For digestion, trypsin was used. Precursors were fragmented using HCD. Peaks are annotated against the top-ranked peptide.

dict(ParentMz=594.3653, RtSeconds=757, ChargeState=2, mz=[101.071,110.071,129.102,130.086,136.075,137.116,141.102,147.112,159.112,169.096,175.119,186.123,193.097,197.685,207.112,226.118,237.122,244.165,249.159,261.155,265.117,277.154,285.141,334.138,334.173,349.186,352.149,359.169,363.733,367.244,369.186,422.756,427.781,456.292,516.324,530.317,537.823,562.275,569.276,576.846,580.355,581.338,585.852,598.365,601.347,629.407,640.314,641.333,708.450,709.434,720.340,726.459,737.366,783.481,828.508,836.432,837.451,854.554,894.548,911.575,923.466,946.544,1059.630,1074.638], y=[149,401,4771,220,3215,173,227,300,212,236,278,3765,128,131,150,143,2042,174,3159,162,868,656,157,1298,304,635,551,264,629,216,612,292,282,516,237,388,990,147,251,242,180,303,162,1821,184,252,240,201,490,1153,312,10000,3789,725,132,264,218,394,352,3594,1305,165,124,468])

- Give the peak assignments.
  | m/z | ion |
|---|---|
| 147.11 | y1+ |
| 261.16 | y2+ |
| 516.32 | y4+ |
| 629.41 | y5+ |
| 726.46 | y6+ |
| 363.73 | y6++ |
| 854.55 | y7+ |
| 427.78 | y7++ |
| 911.58 | y8+ |
| 456.29 | y8++ |
| 1074.64 | y9+ |
| 537.82 | y9++ |
| 277.15 | b2+ |
| 334.17 | b3+ |
| 828.51 | b7+ |
| 129.10 | y1-H2O+ |
| 130.09 | y1-NH3+ |
| 709.43 | y6-NH3+ |
| 894.55 | y8-NH3+ |
| 249.16 | a2+ |
| 585.85 | p-NH3++ |
| 186.12 | int(GK) |
| 349.19 | int(YGK) |
| 367.24 | int(PIR) |
| 580.36 | int(PIRVN) |
| 136.08 | imm(Y) |

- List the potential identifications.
  1. LYGKPIRVNK (firm, 99%)

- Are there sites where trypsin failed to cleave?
  Yes: after R7 (1 in all).

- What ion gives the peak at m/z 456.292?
  m/z 456.292 is y8++: the last 8 residues (GKPIRVNK), charge 2+.